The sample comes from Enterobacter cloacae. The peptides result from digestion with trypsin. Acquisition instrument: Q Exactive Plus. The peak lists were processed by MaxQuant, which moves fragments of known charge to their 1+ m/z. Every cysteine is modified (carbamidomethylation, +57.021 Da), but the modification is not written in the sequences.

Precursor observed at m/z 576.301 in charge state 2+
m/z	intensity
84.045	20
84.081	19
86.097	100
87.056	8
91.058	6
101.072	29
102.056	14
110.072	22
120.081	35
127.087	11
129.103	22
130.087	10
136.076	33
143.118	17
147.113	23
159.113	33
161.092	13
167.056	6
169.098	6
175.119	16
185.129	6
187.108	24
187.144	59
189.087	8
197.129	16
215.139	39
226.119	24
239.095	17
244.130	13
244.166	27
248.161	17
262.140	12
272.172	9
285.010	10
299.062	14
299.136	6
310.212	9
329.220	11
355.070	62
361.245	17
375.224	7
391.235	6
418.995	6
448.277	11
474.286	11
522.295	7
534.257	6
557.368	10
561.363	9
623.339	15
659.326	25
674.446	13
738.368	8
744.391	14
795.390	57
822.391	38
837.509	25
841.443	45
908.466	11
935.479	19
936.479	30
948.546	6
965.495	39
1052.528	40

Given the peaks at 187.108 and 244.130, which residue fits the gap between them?
gap=57.022; residue=glycine (G); residue mass=57.021

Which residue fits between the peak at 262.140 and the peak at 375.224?
The peaks are 113.084 apart, matching leucine or isoleucine (L/I) with residue mass 113.084.

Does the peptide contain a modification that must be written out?
Negative.

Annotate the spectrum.
84.081 is immonium K-NH3, 86.097 is immonium L/I, 120.081 is immonium F, 129.103 is y1-H2O, 130.087 is y1-NH3, 147.113 is y1, 159.113 is a2, 169.098 is b2-H2O, 187.108 is b2, 226.119 is b3-H2O, 244.130 is b3, 262.140 is y2, 375.224 is y3, 522.295 is y4, 623.339 is y5, 738.368 is y6, 795.390 is y7, 908.466 is y8, 965.495 is y9, 1052.528 is y10

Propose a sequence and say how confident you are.
VSGLGDTFIDK
Chance of being right: 99%

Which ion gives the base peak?
mz=86.097; ion=immonium L/I; description=the immonium ion of leucine or isoleucine

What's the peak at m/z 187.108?
At m/z 187.108 the ion is b2, which denotes the first 2 residues (VS), charge 1+.